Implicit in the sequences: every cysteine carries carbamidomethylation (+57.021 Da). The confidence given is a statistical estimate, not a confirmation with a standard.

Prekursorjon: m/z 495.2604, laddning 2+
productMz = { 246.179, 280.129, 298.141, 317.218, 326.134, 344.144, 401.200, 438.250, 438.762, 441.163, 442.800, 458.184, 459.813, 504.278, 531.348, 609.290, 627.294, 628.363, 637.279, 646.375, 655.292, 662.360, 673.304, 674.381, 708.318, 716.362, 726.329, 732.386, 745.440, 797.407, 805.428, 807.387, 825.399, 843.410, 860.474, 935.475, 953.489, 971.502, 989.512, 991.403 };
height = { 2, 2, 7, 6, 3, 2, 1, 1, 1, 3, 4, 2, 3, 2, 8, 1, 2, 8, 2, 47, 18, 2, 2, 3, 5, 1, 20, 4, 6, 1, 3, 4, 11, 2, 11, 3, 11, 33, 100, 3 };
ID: EDVDK(+86.04)AVK
How sure: 0.90
Close rivals: none found
Mods: hydroxyisobutyrylation on K5
Precursor error: -1.5 ppm
Explained intensity: 71%
Cleavages seen: 7 of 7
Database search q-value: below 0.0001
Protein: Aldehyde dehydrogenase, mitochondrial (Aldh2, P47738)
Annotated peaks:
* 246.179 = y2
* 317.218 = y3
* 531.348 = y4
* 646.375 = y5
* 745.440 = y6
* 860.474 = y7
* 344.144 = b3
* 673.304 = b5
* 843.410 = b7
* 628.363 = y5-H2O
* 326.134 = b3-H2O
* 441.163 = b4-H2O
* 655.292 = b5-H2O
* 726.329 = b6-H2O
* 825.399 = b7-H2O
* 989.512 = precursor
* 401.200 = internal DK(+86.04)A

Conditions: Species: Mus musculus. Sample conditions: material: kidney. The sample was digested using trypsin. The data come from timsTOF Pro. Charge deconvolution was applied to those fragments whose charge was readable.